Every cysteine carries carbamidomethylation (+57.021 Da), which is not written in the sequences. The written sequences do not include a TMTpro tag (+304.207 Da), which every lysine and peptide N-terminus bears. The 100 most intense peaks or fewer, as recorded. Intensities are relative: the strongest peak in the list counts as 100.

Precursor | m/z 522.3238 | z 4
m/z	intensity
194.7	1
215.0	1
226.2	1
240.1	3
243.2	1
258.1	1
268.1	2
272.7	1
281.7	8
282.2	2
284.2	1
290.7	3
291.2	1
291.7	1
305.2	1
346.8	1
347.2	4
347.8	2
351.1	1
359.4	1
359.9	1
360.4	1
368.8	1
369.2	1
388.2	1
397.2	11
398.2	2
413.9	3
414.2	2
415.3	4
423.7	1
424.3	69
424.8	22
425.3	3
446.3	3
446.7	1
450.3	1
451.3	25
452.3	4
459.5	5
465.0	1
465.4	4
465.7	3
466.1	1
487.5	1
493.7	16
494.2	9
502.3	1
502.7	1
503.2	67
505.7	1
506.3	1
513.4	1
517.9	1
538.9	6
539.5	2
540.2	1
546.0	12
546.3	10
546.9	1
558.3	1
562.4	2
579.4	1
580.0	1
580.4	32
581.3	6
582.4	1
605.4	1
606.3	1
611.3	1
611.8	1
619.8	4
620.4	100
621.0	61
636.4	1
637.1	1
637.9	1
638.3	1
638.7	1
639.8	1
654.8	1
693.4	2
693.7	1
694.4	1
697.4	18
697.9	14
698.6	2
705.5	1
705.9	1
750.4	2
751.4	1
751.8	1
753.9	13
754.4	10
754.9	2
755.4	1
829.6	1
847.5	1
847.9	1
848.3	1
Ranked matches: {"KPELYPGIEK": "firm"}
Mods: only the fixed ones; Calculated mass: 2085.2656 Da; Precursor error: +0.3 ppm; Protein match: Glycerophosphoryl diester phosphodiesterase (KY5_1899, A0A291Q610); Organism: Streptomyces formicae; Neutral mass: 2085.266 Da; Order taken from the database: K1-L4
Fragment assignments: 290.7 y2^2, 347.2 y3^2, 415.3 y5-H2O^2, 424.3 y5^2, 451.3 y1, 452.3 y1 isotope, 538.9 b4^2, 580.4 y2, 581.3 y2 isotope, 620.4 b5^2, 697.4 b7^2, 750.4 y4, 751.4 y4 isotope, 753.9 b8^2

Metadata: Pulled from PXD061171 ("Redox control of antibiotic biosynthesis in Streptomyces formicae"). Organism: Streptomyces formicae. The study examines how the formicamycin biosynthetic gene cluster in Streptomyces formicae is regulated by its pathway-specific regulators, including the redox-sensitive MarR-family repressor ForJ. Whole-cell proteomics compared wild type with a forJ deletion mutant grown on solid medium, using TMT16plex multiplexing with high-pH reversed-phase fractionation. Experimental condition: material: whole-cell biomass; medium: SFM agar; time: 5 days growth. The digesting enzyme was trypsin. The peptide ions were fragmented by CID; the mass spectrometer was Orbitrap Eclipse. Fragment masses are of low resolution, good to about 0.5 m/z.